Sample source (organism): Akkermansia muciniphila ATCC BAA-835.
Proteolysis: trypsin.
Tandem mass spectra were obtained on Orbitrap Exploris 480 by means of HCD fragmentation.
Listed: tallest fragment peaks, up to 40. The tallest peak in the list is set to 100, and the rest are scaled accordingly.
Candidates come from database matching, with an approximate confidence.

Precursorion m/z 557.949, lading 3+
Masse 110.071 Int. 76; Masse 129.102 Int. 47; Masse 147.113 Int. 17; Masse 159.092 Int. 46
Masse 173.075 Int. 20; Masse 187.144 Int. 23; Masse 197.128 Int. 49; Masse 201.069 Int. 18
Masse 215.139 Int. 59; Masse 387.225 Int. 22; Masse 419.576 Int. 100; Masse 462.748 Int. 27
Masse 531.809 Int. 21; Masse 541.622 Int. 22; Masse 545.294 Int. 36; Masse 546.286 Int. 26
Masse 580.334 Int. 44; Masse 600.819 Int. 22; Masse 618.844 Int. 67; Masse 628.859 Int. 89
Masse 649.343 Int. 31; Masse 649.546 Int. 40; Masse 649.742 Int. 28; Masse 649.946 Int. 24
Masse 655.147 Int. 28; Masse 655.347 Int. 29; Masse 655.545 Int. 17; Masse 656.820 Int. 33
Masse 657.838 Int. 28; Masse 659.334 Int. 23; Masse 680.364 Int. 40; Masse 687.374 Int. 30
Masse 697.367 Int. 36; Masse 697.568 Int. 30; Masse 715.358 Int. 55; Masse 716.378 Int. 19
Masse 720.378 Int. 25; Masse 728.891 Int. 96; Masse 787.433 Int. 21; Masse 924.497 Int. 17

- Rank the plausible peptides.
  ELDNYLHKNPETAK
ID confidence: 0.99

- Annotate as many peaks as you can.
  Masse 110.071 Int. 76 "imm(H)"; Masse 129.102 Int. 47 "y1-H2O"; Masse 147.113 Int. 17 "y1"; Masse 159.092 Int. 46 "?"
Masse 173.075 Int. 20 "?"; Masse 187.144 Int. 23 "?"; Masse 197.128 Int. 49 "?"; Masse 201.069 Int. 18 "?"
Masse 215.139 Int. 59 "a2"; Masse 387.225 Int. 22 "?"; Masse 419.576 Int. 100 "?"; Masse 462.748 Int. 27 "y8 2+"
Masse 531.809 Int. 21 "?"; Masse 541.622 Int. 22 "?"; Masse 545.294 Int. 36 "y5"; Masse 546.286 Int. 26 "?"
Masse 580.334 Int. 44 "?"; Masse 600.819 Int. 22 "y10 2+"; Masse 618.844 Int. 67 "?"; Masse 628.859 Int. 89 "?"
Masse 649.343 Int. 31 "?"; Masse 649.546 Int. 40 "?"; Masse 649.742 Int. 28 "?"; Masse 649.946 Int. 24 "?"
Masse 655.147 Int. 28 "?"; Masse 655.347 Int. 29 "?"; Masse 655.545 Int. 17 "?"; Masse 656.820 Int. 33 "?"
Masse 657.838 Int. 28 "y11 2+"; Masse 659.334 Int. 23 "y6"; Masse 680.364 Int. 40 "?"; Masse 687.374 Int. 30 "?"
Masse 697.367 Int. 36 "?"; Masse 697.568 Int. 30 "?"; Masse 715.358 Int. 55 "y12 2+"; Masse 716.378 Int. 19 "?"
Masse 720.378 Int. 25 "?"; Masse 728.891 Int. 96 "?"; Masse 787.433 Int. 21 "y7"; Masse 924.497 Int. 17 "y8"